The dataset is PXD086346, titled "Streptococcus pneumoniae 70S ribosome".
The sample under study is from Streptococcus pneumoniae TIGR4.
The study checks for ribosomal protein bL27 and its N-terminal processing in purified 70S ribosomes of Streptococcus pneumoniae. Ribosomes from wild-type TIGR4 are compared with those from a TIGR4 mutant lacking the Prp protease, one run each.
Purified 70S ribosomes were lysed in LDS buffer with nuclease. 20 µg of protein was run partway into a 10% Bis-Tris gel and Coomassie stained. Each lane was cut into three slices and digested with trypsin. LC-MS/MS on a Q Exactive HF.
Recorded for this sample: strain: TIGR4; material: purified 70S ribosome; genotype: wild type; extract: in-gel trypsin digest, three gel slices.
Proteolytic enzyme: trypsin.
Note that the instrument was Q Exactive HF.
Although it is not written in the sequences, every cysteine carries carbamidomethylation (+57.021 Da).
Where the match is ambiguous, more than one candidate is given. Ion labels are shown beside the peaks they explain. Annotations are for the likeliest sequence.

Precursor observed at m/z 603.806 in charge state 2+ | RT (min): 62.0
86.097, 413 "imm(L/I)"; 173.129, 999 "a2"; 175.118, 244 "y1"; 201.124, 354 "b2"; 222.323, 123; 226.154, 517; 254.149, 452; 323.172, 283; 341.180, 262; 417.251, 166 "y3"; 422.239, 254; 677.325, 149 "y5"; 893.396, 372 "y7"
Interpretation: SLLTDEMIER
Assignment confidence: secure
Elemental formula: C50H87N13O19S | Share of listed intensity explained: 59% | Cleavages seen: 5 of 9 | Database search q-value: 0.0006 | From protein: Foldase (SP_0990, A0A0H2UPX4) | Residues: 15-24 | Order taken from the database: S1-L2, T4-D5, E6-M7, I8-E9